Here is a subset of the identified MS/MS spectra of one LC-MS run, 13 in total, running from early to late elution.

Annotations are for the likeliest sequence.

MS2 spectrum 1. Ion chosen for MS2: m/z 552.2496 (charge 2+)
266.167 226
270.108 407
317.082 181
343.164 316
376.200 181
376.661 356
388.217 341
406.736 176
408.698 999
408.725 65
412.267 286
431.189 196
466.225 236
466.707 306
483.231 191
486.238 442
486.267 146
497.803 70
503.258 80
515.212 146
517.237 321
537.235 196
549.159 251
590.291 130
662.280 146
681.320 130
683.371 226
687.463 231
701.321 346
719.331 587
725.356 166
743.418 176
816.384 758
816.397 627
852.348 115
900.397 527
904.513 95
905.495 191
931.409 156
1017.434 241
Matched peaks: 408.698 (y7 2+), 816.384 (y7), 719.331 (y6), 486.238 (y4-NH3), 270.108 (b3-H2O), 701.321 (y6-H2O), 931.409 (y8), 590.291 (y5), 503.258 (y4)
Call: ATDPESQAER (0.99)

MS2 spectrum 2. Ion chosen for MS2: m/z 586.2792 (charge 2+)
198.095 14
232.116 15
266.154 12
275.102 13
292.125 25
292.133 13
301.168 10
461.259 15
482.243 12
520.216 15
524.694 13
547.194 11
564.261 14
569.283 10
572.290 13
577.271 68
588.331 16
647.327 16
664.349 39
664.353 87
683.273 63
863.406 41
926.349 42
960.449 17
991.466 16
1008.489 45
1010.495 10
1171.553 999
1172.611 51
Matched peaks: 1171.553 (prec), 664.353 (y5), 577.271 (prec-H2O 2+), 1008.489 (y8), 863.406 (y7-NH3), 647.327 (y5-NH3), 991.466 (y8-NH3), 461.259 (y3-NH3), 292.133 (b2), 275.102 (b2-NH3)
Call: YQTDGEFRR (0.90)

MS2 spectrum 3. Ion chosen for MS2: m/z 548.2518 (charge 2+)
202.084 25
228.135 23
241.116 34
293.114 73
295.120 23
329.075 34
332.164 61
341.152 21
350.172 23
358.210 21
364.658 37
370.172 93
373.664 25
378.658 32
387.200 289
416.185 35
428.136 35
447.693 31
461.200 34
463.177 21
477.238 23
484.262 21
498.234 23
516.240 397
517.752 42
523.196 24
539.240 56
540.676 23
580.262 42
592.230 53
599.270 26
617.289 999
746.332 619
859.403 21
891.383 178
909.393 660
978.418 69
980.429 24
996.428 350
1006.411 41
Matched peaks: 617.289 (y5), 909.393 (y7), 746.332 (y6), 516.240 (y4), 996.428 (y8), 387.200 (y3), 891.383 (y7-H2O), 370.172 (y3-NH3), 293.114 (internal YE), 978.418 (y8-H2O), 332.164 (b3-H2O), 539.240 (prec-H2O 2+), 580.262 (b5), 461.200 (b4-H2O), 373.664 (y6 2+), 350.172 (b3), 498.234 (y4-H2O)
Call: VSYETEPDR (0.99)

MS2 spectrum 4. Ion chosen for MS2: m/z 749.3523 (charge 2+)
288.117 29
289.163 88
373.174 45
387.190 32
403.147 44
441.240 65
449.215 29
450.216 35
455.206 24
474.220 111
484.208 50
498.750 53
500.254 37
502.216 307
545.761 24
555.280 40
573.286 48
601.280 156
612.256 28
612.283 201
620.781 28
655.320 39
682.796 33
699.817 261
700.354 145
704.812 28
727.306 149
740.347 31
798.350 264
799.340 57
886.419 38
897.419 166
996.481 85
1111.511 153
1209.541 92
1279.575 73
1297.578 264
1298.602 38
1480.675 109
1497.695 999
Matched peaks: 1497.695 (prec), 502.216 (b5), 798.350 (y7), 1297.578 (y12), 699.817 (y13 2+), 612.283 (y5), 897.419 (y8), 601.280 (b6), 1111.511 (y10), 727.306 (y6), 700.354 (b7), 474.220 (a5), 1209.541 (b12), 289.163 (y2), 996.481 (y9), 1279.575 (y12-H2O), 498.750 (y9 2+), 484.208 (b5-H2O), 573.286 (a6), 403.147 (internal TGED), 886.419 (b9), 387.190 (b4), 740.347 (prec-H2O 2+), 449.215 (y8 2+), 620.781 (y11 2+)
Call: VTGEDVVADHADNR (0.99)

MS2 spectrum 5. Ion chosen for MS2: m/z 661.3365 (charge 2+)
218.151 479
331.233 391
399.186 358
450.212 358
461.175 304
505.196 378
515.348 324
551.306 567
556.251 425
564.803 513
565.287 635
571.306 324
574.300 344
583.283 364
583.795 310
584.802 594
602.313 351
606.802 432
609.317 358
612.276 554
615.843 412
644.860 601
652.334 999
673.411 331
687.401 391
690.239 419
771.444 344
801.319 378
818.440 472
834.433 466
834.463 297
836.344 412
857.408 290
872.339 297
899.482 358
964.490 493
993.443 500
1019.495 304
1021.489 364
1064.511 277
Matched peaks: 652.334 (prec-H2O 2+), 218.151 (y2), 834.433 (y8), 331.233 (y3), 687.401 (y7), 583.283 (y11 2+), 899.482 (y9-CH4SO), 515.348 (y5), 1064.511 (y10)
Call: VGTTEM[+15.9949]GDAILAK (0.99)

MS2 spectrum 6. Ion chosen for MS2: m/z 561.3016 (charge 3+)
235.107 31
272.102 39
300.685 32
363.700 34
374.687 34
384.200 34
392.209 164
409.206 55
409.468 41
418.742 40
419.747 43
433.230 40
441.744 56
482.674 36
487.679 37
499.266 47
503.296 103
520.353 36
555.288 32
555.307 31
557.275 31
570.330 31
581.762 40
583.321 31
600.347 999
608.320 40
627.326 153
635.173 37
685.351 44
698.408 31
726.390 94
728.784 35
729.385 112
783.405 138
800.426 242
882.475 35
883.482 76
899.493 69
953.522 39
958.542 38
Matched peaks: 600.347 (y5), 800.426 (y7), 392.209 (b7 2+), 627.326 (b5), 783.405 (b7), 729.385 (y6), 503.296 (y4), 726.390 (b6), 899.493 (y8), 441.744 (b8 2+), 499.266 (b4), 433.230 (b8-NH3 2+), 953.522 (b9), 882.475 (b8), 363.700 (b6 2+), 555.307 (prec-H2O 3+), 583.321 (y5-NH3)
Call: QRVDQVGVAEPSIQR (0.98)

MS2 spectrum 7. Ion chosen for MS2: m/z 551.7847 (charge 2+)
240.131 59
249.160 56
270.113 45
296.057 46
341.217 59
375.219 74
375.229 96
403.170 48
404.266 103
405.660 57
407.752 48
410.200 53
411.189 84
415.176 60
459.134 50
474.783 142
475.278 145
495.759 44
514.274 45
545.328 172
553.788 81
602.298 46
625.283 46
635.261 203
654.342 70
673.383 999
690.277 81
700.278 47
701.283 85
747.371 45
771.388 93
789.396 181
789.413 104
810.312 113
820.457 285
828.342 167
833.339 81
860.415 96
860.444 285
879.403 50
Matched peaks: 860.444 (y8), 789.396 (y7), 545.328 (y5), 771.388 (y7-H2O), 411.189 (b4-H2O), 375.219 (y3)
Call: ELADEGLVEK (0.90)

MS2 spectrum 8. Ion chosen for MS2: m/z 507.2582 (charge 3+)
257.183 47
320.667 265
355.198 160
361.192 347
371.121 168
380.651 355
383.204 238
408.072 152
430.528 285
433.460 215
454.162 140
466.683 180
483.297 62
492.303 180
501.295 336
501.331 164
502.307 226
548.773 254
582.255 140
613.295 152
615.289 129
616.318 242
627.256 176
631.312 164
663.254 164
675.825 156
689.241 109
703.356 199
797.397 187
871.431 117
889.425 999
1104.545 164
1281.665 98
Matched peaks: 889.425 (y8), 501.295 (y4), 616.318 (y5), 502.307 (b5), 703.356 (y6), 871.431 (y8-H2O), 483.297 (y4-H2O)
Call: FIGALEGESDPEKK (0.90)

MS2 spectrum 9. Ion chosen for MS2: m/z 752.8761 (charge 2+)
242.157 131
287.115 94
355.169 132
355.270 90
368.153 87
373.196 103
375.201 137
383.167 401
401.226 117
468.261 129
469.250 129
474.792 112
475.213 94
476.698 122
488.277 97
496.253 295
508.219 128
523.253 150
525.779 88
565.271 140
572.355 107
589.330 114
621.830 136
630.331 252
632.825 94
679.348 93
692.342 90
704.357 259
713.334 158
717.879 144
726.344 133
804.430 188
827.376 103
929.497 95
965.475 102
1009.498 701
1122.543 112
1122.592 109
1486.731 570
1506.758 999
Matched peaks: 1009.498 (y8), 383.167 (b4), 496.253 (b5), 630.331 (y10 2+), 565.271 (y4), 726.344 (b7), 468.261 (a5), 1122.592 (y9), 827.376 (b8)
Call: GTSHITETIFENR (0.99)

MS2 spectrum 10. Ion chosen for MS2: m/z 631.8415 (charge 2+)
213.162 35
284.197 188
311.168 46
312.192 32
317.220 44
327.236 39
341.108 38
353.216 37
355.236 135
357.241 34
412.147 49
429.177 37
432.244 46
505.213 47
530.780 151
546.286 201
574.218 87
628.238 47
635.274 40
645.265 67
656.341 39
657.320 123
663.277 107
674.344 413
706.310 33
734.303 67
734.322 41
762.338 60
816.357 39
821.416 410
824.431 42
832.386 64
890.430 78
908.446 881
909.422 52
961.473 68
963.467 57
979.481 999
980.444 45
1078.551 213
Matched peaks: 979.481 (y9), 908.446 (y8), 674.344 (y6), 821.416 (y7), 1078.551 (y10), 546.286 (y5), 284.197 (b3), 530.780 (y10-H2O 2+), 355.236 (b4), 657.320 (y6-NH3), 890.430 (y8-H2O), 961.473 (y9-H2O), 432.244 (y4), 317.220 (y3), 656.341 (y6-H2O), 327.236 (a4), 213.162 (internal LV)
Call: ALVASFQNDAVK (0.99)

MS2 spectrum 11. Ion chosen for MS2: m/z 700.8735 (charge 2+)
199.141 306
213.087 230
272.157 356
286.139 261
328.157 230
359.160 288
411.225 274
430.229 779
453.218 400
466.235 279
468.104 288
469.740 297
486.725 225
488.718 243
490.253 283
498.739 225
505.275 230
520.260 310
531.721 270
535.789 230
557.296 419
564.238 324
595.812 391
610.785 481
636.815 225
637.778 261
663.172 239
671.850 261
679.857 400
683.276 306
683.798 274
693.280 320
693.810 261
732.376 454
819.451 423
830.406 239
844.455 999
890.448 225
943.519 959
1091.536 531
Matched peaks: 844.455 (y7), 943.519 (y8), 557.296 (b6), 359.160 (b4)
Call: TAEGVVIEAQLDR (0.90)

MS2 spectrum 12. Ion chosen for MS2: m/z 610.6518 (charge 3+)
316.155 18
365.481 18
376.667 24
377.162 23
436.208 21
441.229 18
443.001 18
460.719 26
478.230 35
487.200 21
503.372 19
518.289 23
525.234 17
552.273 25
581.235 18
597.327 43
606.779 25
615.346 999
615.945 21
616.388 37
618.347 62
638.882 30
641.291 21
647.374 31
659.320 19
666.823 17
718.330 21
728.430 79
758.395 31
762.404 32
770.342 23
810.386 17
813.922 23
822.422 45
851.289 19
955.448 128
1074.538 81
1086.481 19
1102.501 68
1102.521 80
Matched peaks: 615.346 (y5), 955.448 (b9), 1102.521 (b10), 728.430 (y6), 822.422 (y14 2+), 478.230 (b9 2+), 758.395 (y13 2+), 518.289 (y4)
Call: SVQAKPDDNFIPTLER (0.90)

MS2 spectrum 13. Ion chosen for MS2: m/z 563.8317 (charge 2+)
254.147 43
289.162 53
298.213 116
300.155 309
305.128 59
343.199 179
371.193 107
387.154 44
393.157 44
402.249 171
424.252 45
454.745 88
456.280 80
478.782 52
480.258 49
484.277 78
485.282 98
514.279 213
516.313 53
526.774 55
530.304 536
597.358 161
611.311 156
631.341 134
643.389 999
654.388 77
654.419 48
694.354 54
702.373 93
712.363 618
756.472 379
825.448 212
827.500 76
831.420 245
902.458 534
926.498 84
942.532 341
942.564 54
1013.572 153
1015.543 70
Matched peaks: 643.389 (y5), 530.304 (y4), 756.472 (y6), 942.532 (y8), 300.155 (b3), 343.199 (a4), 402.249 (y3), 597.358 (b6), 1013.572 (y9), 298.213 (internal AII), 371.193 (b4), 456.280 (a5), 484.277 (b5), 827.500 (y7), 289.162 (y2)
Call: LADAIIQLNR (0.99)

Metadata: Taxonomy: Brucella abortus. The study characterises Mpc, a lipid transport complex with homology to the Mla and Pqi systems, in Brucella abortus, looking at its roles in envelope stress tolerance, macrophage survival and outer membrane vesicle lipid composition. This proteomics dataset is a Strep-tag pull-down of MpcA from a strain carrying chromosomal MpcA-StrepTag, used to identify its interaction partners. The sample: material: cell lysate; extract: Strep-tag affinity pull-down of MpcA (MagStrep XT beads). The protease here was trypsin. Tandem mass spectra were obtained on timsTOF Pro.